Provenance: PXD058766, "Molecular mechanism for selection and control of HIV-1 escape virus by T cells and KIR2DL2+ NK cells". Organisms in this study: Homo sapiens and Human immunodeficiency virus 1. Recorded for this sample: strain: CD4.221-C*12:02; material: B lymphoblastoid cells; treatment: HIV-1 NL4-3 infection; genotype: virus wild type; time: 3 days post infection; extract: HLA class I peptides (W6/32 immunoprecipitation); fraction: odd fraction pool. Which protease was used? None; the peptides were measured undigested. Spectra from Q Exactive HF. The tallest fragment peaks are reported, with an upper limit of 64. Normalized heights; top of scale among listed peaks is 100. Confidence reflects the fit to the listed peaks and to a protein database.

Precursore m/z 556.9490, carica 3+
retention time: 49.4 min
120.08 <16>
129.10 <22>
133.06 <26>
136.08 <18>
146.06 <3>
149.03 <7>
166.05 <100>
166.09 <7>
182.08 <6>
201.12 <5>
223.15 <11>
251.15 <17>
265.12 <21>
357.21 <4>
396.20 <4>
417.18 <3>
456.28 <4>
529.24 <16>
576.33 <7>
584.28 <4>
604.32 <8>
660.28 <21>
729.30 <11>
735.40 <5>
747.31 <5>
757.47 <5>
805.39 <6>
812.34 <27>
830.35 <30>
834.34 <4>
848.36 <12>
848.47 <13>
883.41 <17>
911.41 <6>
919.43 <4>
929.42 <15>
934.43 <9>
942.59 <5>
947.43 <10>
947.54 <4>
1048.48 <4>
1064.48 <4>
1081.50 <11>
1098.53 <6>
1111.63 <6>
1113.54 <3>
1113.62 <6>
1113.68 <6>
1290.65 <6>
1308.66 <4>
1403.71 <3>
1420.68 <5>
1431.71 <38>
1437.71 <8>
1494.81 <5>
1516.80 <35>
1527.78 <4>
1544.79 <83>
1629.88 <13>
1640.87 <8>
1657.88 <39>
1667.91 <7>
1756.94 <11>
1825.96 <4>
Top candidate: NGRYISNEFKVEVN
Confidence in the match: near certain
Elemental formula: C73H113N21O24
Calculated monoisotopic mass: 1667.8267 Da
Explained intensity: 16%
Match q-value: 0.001
Protein's organism: Homo sapiens
Observed mass: 1667.825 Da
Peak identities:
ion	m/z
imm(F)	120.08
y1	133.06
imm(Y)	136.08
a5	576.33
b5	604.32
y6	735.40
b7	805.39
b8	934.43
b9-NH3	1064.48
b9	1081.50
b11-H2O	1290.65
b11	1308.66
b12-NH3	1420.68
b12	1437.71
Probable second peptide in the scan: HIYDMSTVM[Oxidation] (2+, m/z 556.74): y1 166.05, b2 251.15, y2 265.12, b4 529.24, b5 660.28, b6 747.31, b7 848.36, b8 947.43